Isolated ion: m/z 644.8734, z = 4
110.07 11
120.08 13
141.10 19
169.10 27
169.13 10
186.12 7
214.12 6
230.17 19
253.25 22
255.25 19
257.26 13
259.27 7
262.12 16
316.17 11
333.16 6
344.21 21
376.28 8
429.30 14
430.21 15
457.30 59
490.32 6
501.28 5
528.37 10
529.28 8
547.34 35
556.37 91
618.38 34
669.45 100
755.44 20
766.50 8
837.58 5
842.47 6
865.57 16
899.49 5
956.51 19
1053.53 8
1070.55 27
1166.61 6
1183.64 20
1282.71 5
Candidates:
1. [+229.1629]-NLVLPVPAFNVINGGSHAGNK[+229.1629] (firm, 99%)
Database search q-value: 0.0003
Observed mass: 2575.464 Da
Order taken from the database: P7-N10
What each peak is:
110.07 11 imm(H)
120.08 13 imm(F)
141.10 19 internal PA-CO
169.10 27 internal PA
169.13 10 unknown
186.12 7 internal NV-CO
214.12 6 internal NV
230.17 19 tag ion
253.25 22 unknown
255.25 19 unknown
257.26 13 unknown
259.27 7 unknown
262.12 16 internal FN
316.17 11 internal PAF
333.16 6 internal AFN
344.21 21 b1+
376.28 8 y1+
429.30 14 a2+
430.21 15 internal PAFN
457.30 59 b2+
490.32 6 y2+
501.28 5 unknown
528.37 10 a3+
529.28 8 internal PAFNV
547.34 35 y3+
556.37 91 b3+
618.38 34 y4+
669.45 100 b4+
755.44 20 y5+
766.50 8 b5+
837.58 5 a6+
842.47 6 y6+
865.57 16 b6+
899.49 5 y7+
956.51 19 y8+
1053.53 8 y9-NH3+
1070.55 27 y9+
1166.61 6 y10-NH3+
1183.64 20 y10+
1282.71 5 y11+

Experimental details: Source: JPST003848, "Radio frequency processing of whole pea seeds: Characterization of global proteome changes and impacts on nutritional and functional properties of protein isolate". The sample originates from Lathyrus oleraceus subsp. oleraceus. Sample details: material: seed protein isolate. The enzyme used for digestion was trypsin. MS instrument: Q Exactive.